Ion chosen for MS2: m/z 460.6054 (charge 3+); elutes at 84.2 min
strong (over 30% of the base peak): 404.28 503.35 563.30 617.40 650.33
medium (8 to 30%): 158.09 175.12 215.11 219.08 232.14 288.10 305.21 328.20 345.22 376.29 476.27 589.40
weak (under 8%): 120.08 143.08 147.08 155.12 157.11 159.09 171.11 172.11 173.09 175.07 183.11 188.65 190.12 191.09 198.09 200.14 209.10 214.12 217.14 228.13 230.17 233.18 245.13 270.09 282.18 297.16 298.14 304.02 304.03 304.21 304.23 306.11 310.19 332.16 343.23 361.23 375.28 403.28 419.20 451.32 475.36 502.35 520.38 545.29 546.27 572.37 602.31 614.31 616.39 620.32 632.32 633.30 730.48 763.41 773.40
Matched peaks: {"175.12": "y1", "232.14": "y2", "345.22": "y3", "476.27": "y4", "563.30": "y5", "650.33": "y6", "763.41": "y7", "404.28": "b1", "503.35": "b2", "617.40": "b3", "730.48": "b4", "157.11": "y1-H2O", "158.09": "y1-NH3", "215.11": "y2-NH3", "328.20": "y3-NH3", "545.29": "y5-H2O", "546.27": "y5-NH3", "632.32": "y6-H2O", "633.30": "y6-NH3", "376.29": "a1", "475.36": "a2", "589.40": "a3", "147.08": "internal-SS-CO", "171.11": "internal-LG", "175.07": "internal-SS", "191.09": "internal-SM-CO", "200.14": "internal-NI-CO", "214.12": "internal-VN", "217.14": "internal-ML-CO", "219.08": "internal-SM", "228.13": "internal-NI", "245.13": "internal-ML", "288.10": "internal-SSM-H2O", "306.11": "internal-SSM", "332.16": "internal-SML", "419.20": "internal-ISSM", "305.21": "cleaved tag"}
Interpretation: (tmtpro)-VVNISSMLGR (almost certain, 99%)
Calculated monoisotopic mass: 1378.7927 Da | Error: +1.2 ppm | Backbone bonds with an ion: 9 of 9 | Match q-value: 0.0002 | Protein: D-beta-hydroxybutyrate dehydrogenase, mitochondrial (Bdh1, P29147) | Order taken from the database: none

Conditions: Sample origin: Rattus norvegicus. The sample: strain: Wistar (RjHan:WI), male; material: liver; fraction: 1. The digesting enzyme was trypsin. Peptides were fragmented with HCD and the spectra were recorded on Q Exactive HF.